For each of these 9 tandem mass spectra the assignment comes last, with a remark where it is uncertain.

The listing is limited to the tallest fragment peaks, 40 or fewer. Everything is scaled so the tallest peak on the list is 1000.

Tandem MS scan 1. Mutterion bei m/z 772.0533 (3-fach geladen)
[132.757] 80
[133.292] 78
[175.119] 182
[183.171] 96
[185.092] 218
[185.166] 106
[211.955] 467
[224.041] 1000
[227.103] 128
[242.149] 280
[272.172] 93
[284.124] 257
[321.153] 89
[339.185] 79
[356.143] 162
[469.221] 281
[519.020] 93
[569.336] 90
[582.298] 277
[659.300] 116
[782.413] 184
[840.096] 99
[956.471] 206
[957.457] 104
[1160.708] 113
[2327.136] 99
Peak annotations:
  175.119 y1+
  469.221 y3+
  582.298 y4+
  782.413 y6+
  956.471 y7+
  242.149 b3+
  321.153 y2-NH3+
  356.143 internal PEE
Top hit: AGLAFTEILSPEEC[+71.0371]SILMYR (90%)

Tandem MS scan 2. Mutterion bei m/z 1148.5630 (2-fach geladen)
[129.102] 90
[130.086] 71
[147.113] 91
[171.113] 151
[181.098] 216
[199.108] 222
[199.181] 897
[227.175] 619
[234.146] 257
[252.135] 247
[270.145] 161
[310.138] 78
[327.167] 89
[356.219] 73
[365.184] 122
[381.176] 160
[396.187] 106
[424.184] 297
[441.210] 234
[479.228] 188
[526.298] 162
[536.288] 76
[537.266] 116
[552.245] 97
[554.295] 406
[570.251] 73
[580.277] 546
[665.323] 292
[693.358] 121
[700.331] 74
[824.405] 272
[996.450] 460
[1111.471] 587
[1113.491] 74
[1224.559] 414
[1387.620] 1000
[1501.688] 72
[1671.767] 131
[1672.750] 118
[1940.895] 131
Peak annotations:
  147.113 y1+
  234.146 y2+
  365.184 y3+
  479.228 y4+
  580.277 y5+
  693.358 y6+
  824.405 y7+
  996.450 y9+
  1111.471 y10+
  1224.559 y11+
  1387.620 y12+
  1671.767 y15+
  1940.895 y18+
  227.175 b2+
  356.219 b3+
  129.102 y1-H2O+
  130.086 y1-NH3+
  199.181 a2+
  171.113 internal PT-CO
  181.098 internal PT-H2O
  199.108 internal PT
  252.135 internal PTA-H2O
  270.145 internal PTA
  327.167 internal PTAG
  441.210 internal PTAGN
  554.295 internal PTAGNI
Top hit: LIEPTAGNIYIDGDMITNMSK (99%)
Mods: none
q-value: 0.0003
Order taken from the database: P4-A6, G7-I9, G13-D14

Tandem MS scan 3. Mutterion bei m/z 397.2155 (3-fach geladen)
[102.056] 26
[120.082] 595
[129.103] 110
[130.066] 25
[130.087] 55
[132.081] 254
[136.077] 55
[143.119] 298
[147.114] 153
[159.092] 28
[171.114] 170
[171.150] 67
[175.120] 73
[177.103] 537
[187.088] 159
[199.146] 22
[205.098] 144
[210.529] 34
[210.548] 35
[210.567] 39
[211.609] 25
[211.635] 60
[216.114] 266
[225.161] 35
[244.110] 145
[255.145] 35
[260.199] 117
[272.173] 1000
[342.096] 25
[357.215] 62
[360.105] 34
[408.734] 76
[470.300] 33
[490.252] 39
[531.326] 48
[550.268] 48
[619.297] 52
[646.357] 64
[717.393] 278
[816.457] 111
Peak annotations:
  147.114 y1+
  260.199 y2+
  490.252 y4+
  619.297 y5+
  357.215 b3+
  470.300 b4+
  129.103 y1-H2O+
  130.087 y1-NH3+
  225.161 b2-NH3+
  102.056 immonium E
Top hit: KLDLTEDDIK (90%)
Mods: none
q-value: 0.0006
Order taken from the database: K1-D3

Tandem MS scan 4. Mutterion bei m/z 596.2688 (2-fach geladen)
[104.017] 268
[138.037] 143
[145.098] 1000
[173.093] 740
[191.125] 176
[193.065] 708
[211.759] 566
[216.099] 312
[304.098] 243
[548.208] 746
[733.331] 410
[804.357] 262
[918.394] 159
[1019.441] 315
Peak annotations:
  193.065 y1+
  548.208 y4+
  733.331 y6+
  804.357 y7+
  918.394 y8+
  1019.441 y9+
  173.093 b2+
  304.098 y2-H2O+
  145.098 a2+
  216.099 internal TN
Top hit: TATNAGKPEEC[+71.0371] (90%)

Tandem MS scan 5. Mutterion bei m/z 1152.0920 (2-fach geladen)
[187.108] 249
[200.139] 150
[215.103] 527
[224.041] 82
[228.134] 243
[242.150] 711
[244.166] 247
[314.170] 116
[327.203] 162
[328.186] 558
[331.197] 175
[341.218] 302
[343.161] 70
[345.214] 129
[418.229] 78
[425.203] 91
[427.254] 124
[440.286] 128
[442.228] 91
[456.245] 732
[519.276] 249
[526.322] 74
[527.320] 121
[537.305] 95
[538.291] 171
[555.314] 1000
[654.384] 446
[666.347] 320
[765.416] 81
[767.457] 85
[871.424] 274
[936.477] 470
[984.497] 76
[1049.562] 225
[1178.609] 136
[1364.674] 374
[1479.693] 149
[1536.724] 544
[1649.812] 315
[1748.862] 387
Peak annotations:
  244.166 y2+
  331.197 y3+
  418.229 y4+
  519.276 y5+
  666.347 y6+
  765.416 y7+
  936.477 y9+
  1049.562 y10+
  1178.609 y11+
  1364.674 y13+
  1479.693 y14+
  1536.724 y15+
  1649.812 y16+
  1748.862 y17+
  215.103 b2+
  328.186 b3+
  456.245 b4+
  555.314 b5+
  654.384 b6+
  767.457 b7+
  314.170 y3-NH3+
  537.305 b5-H2O+
  538.291 b5-NH3+
  187.108 a2+
  527.320 a5+
  200.139 internal QV-CO
  228.134 internal QV
  242.150 internal LQ
  327.203 internal QVV
  341.218 internal VLQ
  343.161 internal IGDG
  440.286 internal VLQV
Top hit: DVLQVVIGDGEEIGNVFTSSPK (99%)
Mods: none
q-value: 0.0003
Order taken from the database: D1-V2, G10-E11, G14-N15, P21-K22

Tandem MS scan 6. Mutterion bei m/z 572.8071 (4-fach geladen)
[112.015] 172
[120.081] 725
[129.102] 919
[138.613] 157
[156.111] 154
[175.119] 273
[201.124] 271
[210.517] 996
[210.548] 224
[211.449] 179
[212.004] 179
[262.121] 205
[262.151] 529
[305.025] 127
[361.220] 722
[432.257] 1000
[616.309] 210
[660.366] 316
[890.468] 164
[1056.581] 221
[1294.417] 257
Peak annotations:
  175.119 y1+
  262.151 y2+
  361.220 y3+
  432.257 y4+
  660.366 y6+
  1056.581 y10+
  616.309 b5+
  262.121 internal NF
  120.081 immonium F
Top hit: KNEMINNFIKPGLEDLAVSR (90%)
Mods: none
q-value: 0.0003
Order taken from the database: K1-I5, N6-K10, P11-E14, D15-L16

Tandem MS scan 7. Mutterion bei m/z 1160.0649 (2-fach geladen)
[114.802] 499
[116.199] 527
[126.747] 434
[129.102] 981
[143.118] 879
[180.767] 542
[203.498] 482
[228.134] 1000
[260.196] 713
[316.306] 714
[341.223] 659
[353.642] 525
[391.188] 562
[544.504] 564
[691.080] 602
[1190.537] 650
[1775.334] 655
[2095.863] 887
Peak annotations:
  260.196 y2+
  1190.537 y10+
  228.134 b3+
  341.223 b4+
  129.102 y1-H2O+
  143.118 a2+
Top hit: GLGIEKDDTTVTDEDVQNELK (60%)

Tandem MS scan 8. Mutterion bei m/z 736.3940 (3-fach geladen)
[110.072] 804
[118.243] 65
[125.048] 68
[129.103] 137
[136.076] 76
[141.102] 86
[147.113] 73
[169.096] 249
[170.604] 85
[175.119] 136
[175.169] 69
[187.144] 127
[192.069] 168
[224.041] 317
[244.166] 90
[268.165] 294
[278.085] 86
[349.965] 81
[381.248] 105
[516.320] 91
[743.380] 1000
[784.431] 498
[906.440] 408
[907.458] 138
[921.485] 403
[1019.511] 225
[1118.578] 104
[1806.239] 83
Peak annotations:
  175.119 y1+
  743.380 y7+
  906.440 y8+
  1019.511 y9+
  1118.578 y10+
  784.431 b7+
  921.485 b8+
  141.102 internal PA-CO
  169.096 internal PA
  268.165 internal PAV
  381.248 internal PAVI
  110.072 immonium H
  136.076 immonium Y
Top hit: RQVLSAEHPAVIYPGNTQAR (90%)
Mods: none
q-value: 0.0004
Order taken from the database: R1-E7, P9-A10, P14-A19

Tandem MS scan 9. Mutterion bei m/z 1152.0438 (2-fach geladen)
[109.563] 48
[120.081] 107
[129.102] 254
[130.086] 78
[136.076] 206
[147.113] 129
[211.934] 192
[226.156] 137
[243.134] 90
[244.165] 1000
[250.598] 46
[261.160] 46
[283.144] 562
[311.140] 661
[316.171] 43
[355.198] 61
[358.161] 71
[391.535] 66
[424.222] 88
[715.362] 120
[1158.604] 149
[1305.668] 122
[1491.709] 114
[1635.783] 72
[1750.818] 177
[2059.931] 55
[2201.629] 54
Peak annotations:
  147.113 y1+
  244.165 y2+
  715.362 y7+
  1158.604 y10+
  1305.668 y11+
  1635.783 y14+
  1750.818 y15+
  311.140 b2+
  424.222 b3+
  2059.931 b17+
  129.102 y1-H2O+
  130.086 y1-NH3+
  226.156 y2-H2O+
  355.198 y3-H2O+
  283.144 a2+
  243.134 internal LE
  261.160 internal FL
  358.161 internal LED
  120.081 immonium F
  136.076 immonium Y
Top hit: YFLEDGSWFC[+71.0371]LRPSGTEPK (90%)

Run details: Source organism: Bacillus subtilis subsp. subtilis str. 168. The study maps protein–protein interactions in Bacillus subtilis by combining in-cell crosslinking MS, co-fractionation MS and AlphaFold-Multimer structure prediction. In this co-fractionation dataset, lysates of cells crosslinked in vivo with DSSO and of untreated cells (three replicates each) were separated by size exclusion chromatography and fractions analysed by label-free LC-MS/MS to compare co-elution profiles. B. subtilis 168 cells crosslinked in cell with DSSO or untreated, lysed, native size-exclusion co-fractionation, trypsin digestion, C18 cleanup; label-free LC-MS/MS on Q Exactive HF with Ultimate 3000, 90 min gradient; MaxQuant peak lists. Proteolysis was carried out with trypsin.